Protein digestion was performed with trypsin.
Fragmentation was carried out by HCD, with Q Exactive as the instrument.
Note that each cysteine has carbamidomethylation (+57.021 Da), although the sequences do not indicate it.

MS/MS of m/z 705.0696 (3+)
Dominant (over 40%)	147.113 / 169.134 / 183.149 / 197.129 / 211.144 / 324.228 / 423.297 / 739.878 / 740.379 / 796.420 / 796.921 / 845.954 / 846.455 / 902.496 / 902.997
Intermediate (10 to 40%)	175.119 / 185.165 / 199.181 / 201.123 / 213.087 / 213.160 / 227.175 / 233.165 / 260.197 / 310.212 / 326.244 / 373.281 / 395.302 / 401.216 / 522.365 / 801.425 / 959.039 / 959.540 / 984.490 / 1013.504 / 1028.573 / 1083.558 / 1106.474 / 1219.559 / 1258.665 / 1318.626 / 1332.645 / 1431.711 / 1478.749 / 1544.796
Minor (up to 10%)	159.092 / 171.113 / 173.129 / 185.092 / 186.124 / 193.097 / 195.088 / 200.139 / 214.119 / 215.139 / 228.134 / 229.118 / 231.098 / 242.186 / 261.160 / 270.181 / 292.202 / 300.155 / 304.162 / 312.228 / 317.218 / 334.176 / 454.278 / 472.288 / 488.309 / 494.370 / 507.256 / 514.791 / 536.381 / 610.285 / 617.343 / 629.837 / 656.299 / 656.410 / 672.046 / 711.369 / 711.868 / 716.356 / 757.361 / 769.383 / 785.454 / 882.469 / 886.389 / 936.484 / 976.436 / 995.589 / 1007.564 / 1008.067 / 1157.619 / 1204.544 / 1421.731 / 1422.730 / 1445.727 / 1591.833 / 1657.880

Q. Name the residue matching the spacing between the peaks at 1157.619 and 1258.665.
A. gap=101.046; residue=threonine (T); residue mass=101.048

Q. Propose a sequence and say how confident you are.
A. VPILVLGYTEPSRAEDIIK, probability 99%

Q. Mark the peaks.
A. y1 +K 147.11, y2 +I 260.20, y3 +I 373.28, y4 +D 488.31, y9 1028.57, y9(2+) 514.79, y10 +E 1157.62, y11 +T 1258.67, y11(2+) 629.84, y12 +Y 1421.73, y12(2+) 711.37, y13 +G 1478.75, y13(2+) 739.88, y14 +L 1591.83, y14(2+) 796.42, y15(2+) +V 845.95, y16(2+) +L 902.50, y17(2+) +I 959.04, y18(2+) +P 1007.56, y18(3+) 672.05, b2 +VP 197.13, b3 +I 310.21, b4 +L 423.30, b5 +V 522.37, y2-H2O 242.19, b3-H2O 292.20, a2 169.13, a4 395.30, a5 494.37, internal-VLG 270.18, internal-PIL 324.23, internal-ILV 326.24, internal-LGY 334.18, internal-PILVL 536.38, internal-PSRAED 656.30, y12(2+) iso1 711.87, y13(2+) iso1 740.38, y14(2+) iso1 796.92, y15(2+) iso1 846.46, y16(2+) iso1 903.00, y17(2+) iso1 959.54, y18(2+) iso1 1008.07, y12 iso1 1422.73